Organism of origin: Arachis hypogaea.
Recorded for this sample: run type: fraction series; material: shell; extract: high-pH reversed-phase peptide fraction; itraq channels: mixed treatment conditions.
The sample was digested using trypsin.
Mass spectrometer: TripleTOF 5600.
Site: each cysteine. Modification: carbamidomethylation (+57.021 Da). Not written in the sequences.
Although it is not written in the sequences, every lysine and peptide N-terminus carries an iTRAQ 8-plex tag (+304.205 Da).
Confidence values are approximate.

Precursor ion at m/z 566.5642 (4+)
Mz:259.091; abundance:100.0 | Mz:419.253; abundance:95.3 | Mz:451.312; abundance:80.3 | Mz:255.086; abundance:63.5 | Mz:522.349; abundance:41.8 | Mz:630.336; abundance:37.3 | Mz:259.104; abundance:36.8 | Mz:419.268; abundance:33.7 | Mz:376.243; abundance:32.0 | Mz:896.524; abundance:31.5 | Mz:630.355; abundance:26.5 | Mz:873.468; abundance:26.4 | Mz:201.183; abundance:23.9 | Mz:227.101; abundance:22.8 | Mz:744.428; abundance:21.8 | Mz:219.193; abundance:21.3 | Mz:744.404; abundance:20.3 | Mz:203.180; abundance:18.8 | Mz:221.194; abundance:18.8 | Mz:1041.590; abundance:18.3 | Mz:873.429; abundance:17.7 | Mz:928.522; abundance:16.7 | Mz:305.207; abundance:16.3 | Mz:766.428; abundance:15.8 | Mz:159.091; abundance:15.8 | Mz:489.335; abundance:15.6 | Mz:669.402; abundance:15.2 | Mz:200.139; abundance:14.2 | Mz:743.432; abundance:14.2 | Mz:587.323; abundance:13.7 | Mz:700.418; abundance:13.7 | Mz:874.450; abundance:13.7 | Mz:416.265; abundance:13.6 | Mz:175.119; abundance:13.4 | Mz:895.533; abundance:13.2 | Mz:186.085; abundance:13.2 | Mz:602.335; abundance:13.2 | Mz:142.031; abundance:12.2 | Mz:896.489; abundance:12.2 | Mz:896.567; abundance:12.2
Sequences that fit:
1. NPNLANLLVDPEFAK - very high, 99%
Modified residues: only the fixed ones
Formula: C89[13C]14H167N25[15N]2O29
Matched intensity: 29%
Order not shown by the fragments: P2-N3, A5-N6, L8-D10, P11-F13
Peak labels:
Mz:259.091; abundance:100.0; ann:n/a | Mz:419.253; abundance:95.3; ann:b1+ | Mz:451.312; abundance:80.3; ann:y1+ | Mz:255.086; abundance:63.5; ann:n/a | Mz:522.349; abundance:41.8; ann:y2+ | Mz:630.336; abundance:37.3; ann:n/a | Mz:259.104; abundance:36.8; ann:n/a | Mz:419.268; abundance:33.7; ann:n/a | Mz:376.243; abundance:32.0; ann:n/a | Mz:896.524; abundance:31.5; ann:n/a | Mz:630.355; abundance:26.5; ann:b3+ | Mz:873.468; abundance:26.4; ann:n/a | Mz:201.183; abundance:23.9; ann:n/a | Mz:227.101; abundance:22.8; ann:n/a | Mz:744.428; abundance:21.8; ann:n/a | Mz:219.193; abundance:21.3; ann:n/a | Mz:744.404; abundance:20.3; ann:n/a | Mz:203.180; abundance:18.8; ann:n/a | Mz:221.194; abundance:18.8; ann:n/a | Mz:1041.590; abundance:18.3; ann:b7+ | Mz:873.429; abundance:17.7; ann:n/a | Mz:928.522; abundance:16.7; ann:b6+ | Mz:305.207; abundance:16.3; ann:n/a | Mz:766.428; abundance:15.8; ann:n/a | Mz:159.091; abundance:15.8; ann:n/a | Mz:489.335; abundance:15.6; ann:n/a | Mz:669.402; abundance:15.2; ann:n/a | Mz:200.139; abundance:14.2; ann:n/a | Mz:743.432; abundance:14.2; ann:b4+ | Mz:587.323; abundance:13.7; ann:n/a | Mz:700.418; abundance:13.7; ann:n/a | Mz:874.450; abundance:13.7; ann:n/a | Mz:416.265; abundance:13.6; ann:n/a | Mz:175.119; abundance:13.4; ann:n/a | Mz:895.533; abundance:13.2; ann:y5+ | Mz:186.085; abundance:13.2; ann:n/a | Mz:602.335; abundance:13.2; ann:n/a | Mz:142.031; abundance:12.2; ann:n/a | Mz:896.489; abundance:12.2; ann:n/a | Mz:896.567; abundance:12.2; ann:n/a